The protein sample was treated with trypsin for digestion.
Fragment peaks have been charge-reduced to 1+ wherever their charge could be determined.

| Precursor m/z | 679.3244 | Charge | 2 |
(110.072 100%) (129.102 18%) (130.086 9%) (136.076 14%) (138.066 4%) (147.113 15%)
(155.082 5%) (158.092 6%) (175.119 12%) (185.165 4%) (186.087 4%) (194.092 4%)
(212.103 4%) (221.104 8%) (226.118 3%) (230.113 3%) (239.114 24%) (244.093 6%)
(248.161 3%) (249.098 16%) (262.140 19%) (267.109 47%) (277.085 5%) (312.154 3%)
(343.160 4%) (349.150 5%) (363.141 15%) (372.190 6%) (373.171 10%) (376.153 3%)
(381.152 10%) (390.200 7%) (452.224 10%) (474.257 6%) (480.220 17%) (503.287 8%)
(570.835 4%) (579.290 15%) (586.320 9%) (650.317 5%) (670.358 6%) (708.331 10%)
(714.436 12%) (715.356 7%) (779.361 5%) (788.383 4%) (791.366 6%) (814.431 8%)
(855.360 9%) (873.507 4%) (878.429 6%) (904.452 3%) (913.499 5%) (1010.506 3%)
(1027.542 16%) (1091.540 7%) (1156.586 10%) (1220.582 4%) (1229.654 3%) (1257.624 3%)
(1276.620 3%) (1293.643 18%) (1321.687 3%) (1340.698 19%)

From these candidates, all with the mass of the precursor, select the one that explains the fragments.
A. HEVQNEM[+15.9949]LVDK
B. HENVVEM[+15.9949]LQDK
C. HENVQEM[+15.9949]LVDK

HENVVEM[+15.9949]LQDK, option B.

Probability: 0.99
Peak assignments:
  147.113 y1
  262.140 y2
  390.200 y3
  503.287 y4
  650.317 y5
  779.361 y6
  878.429 y7
  1091.540 y9
  1220.582 y10
  267.109 b2
  381.152 b3
  480.220 b4
  579.290 b5
  708.331 b6
  855.360 b7
  129.102 y1-H2O
  130.086 y1-NH3
  372.190 y3-H2O
  373.171 y3-NH3
  586.320 y5-CH4SO
  814.431 y7-CH4SO
  913.499 y8-CH4SO
  1027.542 y9-CH4SO
  1156.586 y10-CH4SO
  249.098 b2-H2O
  363.141 b3-H2O
  791.366 b7-CH4SO
  904.452 b8-CH4SO
  239.114 a2
  452.224 a4
  244.093 internal EN
  277.085 internal EM[+15.9949]
  343.160 internal ENV
  376.153 internal VEM[+15.9949]
  110.072 imm. H